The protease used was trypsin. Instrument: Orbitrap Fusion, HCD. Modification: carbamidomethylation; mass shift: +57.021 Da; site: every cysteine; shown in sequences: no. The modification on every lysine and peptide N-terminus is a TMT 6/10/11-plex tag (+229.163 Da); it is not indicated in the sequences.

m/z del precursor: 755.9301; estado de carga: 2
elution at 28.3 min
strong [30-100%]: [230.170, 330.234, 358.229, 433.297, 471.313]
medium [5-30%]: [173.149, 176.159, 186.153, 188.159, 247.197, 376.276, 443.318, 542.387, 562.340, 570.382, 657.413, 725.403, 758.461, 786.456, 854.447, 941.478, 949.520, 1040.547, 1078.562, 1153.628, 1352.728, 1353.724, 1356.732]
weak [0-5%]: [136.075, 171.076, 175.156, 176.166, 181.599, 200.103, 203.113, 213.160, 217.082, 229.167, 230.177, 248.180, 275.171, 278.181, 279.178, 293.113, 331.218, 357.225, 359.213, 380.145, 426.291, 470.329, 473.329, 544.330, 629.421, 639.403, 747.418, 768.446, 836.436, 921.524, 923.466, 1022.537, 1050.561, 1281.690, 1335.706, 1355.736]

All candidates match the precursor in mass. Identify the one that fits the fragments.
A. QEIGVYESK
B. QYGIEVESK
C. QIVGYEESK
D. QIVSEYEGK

D, i.e. QIVSEYEGK. Matched b and y ions stand at 3 for A, 3 for B, 7 for C and 15 for D.

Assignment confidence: almost certain
Fragment assignments: 136.075 (imm Y), 213.160 (internal IV), 217.082 (internal SE), 230.170 (whole tag), 293.113 (internal EY), 330.234 (a1), 358.229 (b1), 376.276 (y1), 380.145 (internal SEY), 433.297 (y2), 443.318 (a2), 471.313 (b2), 542.387 (a3), 544.330 (y3-H2O), 562.340 (y3), 570.382 (b3), 629.421 (a4), 639.403 (b4-H2O), 657.413 (b4), 725.403 (y4), 747.418 (p-NH3++), 758.461 (a5), 768.446 (b5-H2O), 786.456 (b5), 836.436 (y5-H2O), 854.447 (y5), 921.524 (a6), 923.466 (y6-H2O), 941.478 (y6), 949.520 (b6), 1022.537 (y7-H2O), 1040.547 (y7), 1050.561 (a7), 1078.562 (b7), 1153.628 (y8)